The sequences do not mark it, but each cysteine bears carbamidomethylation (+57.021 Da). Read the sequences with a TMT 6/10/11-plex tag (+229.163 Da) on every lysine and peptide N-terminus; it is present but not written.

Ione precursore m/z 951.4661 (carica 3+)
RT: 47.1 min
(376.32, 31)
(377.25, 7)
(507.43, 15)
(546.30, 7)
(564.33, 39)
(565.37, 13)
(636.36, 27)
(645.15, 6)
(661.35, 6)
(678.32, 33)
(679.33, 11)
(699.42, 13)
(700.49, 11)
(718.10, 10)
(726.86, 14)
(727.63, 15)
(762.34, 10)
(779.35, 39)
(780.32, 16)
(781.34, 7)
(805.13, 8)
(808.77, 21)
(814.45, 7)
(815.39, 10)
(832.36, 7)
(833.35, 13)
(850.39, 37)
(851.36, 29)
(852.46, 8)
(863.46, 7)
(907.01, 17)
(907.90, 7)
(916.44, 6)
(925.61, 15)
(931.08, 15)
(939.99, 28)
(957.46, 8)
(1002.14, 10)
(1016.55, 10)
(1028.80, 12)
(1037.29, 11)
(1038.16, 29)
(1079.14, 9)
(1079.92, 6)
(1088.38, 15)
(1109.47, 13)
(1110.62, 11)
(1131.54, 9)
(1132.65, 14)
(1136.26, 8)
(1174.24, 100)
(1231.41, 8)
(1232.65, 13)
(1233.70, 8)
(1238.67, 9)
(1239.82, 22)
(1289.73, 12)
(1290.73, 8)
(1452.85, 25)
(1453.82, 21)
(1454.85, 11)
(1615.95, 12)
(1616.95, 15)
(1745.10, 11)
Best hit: IQDLDTTDTGYYQCVATNGMK
Confidence: firm, 99%
Modified residues: only the fixed ones | Formula: C116[13C]8H196N28[15N]2O42S2 | Explained intensity: 57% | Backbone bonds with an ion: 15 of 20 | Taxon: Homo sapiens | Order not shown by the fragments: I1-L4, C14-V15
What each peak is: 376.32 (y1); 377.25 (y1 M+1); 507.43 (y2); 546.30 (y3-H2O); 564.33 (y3); 565.37 (y3 M+1); 636.36 (b10-H2O^2+); 645.15 (b10^2+); 661.35 (y4-NH3); 678.32 (y4); 679.33 (y4 M+1); 699.42 (b4); 718.10 (b11-H2O^2+); 726.86 (b11^2+); 762.34 (y5-NH3); 779.35 (y5); 780.32 (y5 M+1); 808.77 (b12^2+); 814.45 (b5); 832.36 (y6-H2O); 833.35 (y6-NH3); 850.39 (y6); 863.46 (b13-H2O^2+); 1002.14 (b15^2+); 1016.55 (b7); 1079.14 (b17-H2O^2+); 1088.38 (b17^2+); 1109.47 (y8); 1131.54 (b8); 1136.26 (b18-H2O^2+); 1232.65 (b9); 1233.70 (b9 M+1); 1289.73 (b10); 1290.73 (b10 M+1); 1452.85 (b11); 1453.82 (b11 M+1); 1615.95 (b12); 1616.95 (b12 M+1)

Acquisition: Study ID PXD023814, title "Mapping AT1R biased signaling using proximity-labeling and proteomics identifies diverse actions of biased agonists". Sample organism: Homo sapiens. Sample details: material: cells (streptavidin-enriched proximity-labeled proteins); genotype: doxycycline-inducible AT1R-APEX overexpression; extract: biotin-streptavidin enrichment; method: TMT multiplexed labeling, Orbitrap. The protein sample was treated with trypsin for digestion. Precursor fragmentation: CID. Low-resolution MS/MS; allow 0.5 m/z on fragment masses.